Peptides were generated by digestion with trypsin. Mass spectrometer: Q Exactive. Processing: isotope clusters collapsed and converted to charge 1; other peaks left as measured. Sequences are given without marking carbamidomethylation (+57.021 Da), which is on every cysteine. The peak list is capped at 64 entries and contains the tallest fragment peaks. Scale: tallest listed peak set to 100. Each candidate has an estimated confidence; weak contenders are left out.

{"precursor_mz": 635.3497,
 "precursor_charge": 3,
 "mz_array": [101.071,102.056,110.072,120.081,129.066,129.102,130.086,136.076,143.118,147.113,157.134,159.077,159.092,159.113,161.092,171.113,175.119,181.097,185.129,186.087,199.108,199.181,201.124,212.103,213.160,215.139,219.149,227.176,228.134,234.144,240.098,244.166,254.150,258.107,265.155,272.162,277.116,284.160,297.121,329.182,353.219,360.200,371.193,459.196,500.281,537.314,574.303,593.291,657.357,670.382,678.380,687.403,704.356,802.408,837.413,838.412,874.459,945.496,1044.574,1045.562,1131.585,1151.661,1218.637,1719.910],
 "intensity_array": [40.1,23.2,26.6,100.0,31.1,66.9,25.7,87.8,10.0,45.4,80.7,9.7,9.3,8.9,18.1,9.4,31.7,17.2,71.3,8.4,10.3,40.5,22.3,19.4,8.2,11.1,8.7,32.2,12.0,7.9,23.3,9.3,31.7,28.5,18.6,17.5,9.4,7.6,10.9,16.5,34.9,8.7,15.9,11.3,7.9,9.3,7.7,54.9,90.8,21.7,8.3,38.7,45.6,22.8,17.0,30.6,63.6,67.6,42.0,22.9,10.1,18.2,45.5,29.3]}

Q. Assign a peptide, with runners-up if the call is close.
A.
1) LASSTLLSSVAGIGEENKK, probability 0.99

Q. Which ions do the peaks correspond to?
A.
mz,ion
102.056,Imm-E
129.102,y(1)-18
130.086,y(1)-17
147.113,y(1)
157.134,a(2)
185.129,b(2)
228.134,int(VAG)
244.166,a(3)
254.150,b(3)-18
272.162,b(3)
500.281,y(4)-18
657.357,y(13)-18^2
704.356,y(6)
874.459,y(8)
945.496,y(9)
1044.574,y(10)
1131.585,y(11)
1218.637,y(12)
1719.910,y(17)